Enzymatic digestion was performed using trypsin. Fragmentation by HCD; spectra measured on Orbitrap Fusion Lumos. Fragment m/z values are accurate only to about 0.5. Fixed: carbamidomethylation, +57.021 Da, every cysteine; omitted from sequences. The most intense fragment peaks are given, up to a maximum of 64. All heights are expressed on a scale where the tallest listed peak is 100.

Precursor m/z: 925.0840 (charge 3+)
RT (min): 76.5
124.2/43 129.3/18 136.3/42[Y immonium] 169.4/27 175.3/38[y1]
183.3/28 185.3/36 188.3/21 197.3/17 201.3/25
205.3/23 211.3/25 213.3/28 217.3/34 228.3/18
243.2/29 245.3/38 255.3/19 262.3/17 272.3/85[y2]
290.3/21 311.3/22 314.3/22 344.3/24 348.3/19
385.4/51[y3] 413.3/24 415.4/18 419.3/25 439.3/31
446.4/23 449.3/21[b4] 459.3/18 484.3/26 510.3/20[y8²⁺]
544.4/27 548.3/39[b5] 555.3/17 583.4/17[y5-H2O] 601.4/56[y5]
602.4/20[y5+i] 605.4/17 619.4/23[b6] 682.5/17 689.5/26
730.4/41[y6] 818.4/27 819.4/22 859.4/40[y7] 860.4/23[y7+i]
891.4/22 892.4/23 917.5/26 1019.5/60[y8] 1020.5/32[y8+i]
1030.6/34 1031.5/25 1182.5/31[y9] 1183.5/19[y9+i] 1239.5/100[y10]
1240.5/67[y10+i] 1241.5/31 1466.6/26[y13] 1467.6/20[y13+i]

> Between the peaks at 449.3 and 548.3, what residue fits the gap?
Measured gap 99.0 versus residue mass 99.1: a match to valine (V).

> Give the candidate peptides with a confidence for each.
1. GM(+15.99)PFVAEAM(+15.99)EVLGGIGYCEESELPR (near certain)

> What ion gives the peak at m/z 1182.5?
The ion y9 accounts for m/z 1182.5: the last 9 residues (YCEESELPR), charge 1+.

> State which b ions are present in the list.
b4, b5 and b6.